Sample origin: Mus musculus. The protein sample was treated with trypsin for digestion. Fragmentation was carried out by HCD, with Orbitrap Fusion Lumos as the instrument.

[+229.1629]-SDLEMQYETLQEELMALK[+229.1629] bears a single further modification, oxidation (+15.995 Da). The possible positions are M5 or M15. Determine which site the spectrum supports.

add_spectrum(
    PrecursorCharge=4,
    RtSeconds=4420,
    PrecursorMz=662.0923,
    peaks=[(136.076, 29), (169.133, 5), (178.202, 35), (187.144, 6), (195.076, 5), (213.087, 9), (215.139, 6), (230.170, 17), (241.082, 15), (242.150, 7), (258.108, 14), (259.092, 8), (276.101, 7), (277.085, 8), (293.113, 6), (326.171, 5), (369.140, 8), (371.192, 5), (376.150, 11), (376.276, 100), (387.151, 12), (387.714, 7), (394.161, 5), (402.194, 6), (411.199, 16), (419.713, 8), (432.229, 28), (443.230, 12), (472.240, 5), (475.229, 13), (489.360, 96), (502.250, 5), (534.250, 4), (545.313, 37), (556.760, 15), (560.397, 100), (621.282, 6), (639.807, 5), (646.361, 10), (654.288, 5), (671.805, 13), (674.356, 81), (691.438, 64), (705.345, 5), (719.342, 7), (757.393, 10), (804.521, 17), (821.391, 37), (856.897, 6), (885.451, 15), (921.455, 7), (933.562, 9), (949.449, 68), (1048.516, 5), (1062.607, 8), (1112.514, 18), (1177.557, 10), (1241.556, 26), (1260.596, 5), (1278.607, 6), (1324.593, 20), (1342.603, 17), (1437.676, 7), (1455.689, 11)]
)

Assigned site M5: [+229.1629]-SDLEM[+15.9949]QYETLQEELMALK[+229.1629]. Take y4 at 691.438, b5 at 821.391 and b6 at 949.449: this evidence fits M5 and not M15.

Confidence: confident, 99%
Interpreted peaks: 376.28 is y1 | 489.36 is y2 | 560.40 is y3 | 691.44 is y4 | 804.52 is y5 | 933.56 is y6 | 1062.61 is y7 | 432.23 is b2 | 545.31 is b3 | 674.36 is b4 | 821.39 is b5 | 949.45 is b6 | 1112.51 is b7 | 1241.56 is b8 | 1342.60 is b9 | 1455.69 is b10 | 757.39 is b5-CH4SO | 885.45 is b6-CH4SO | 1048.52 is b7-CH4SO | 1177.56 is b8-CH4SO | 1278.61 is b9-CH4SO | 1324.59 is b9-H2O | 1437.68 is b10-H2O | 646.36 is a4 | 921.46 is a6 | 187.14 is TL-CO internal | 215.14 is TL internal | 241.08 is EE-H2O internal | 242.15 is LQ internal | 258.11 is QE internal | 259.09 is EE internal | 276.10 is M[+15.9949]Q internal | 277.09 is EM[+15.9949] internal | 293.11 is YE internal | 369.14 is QEE-H2O internal | 371.19 is LQE internal | 376.15 is YET-H2O internal | 387.15 is QEE internal | 394.16 is YET internal | 472.24 is ETLQ internal | 136.08 is Y immonium | 230.17 is intact tag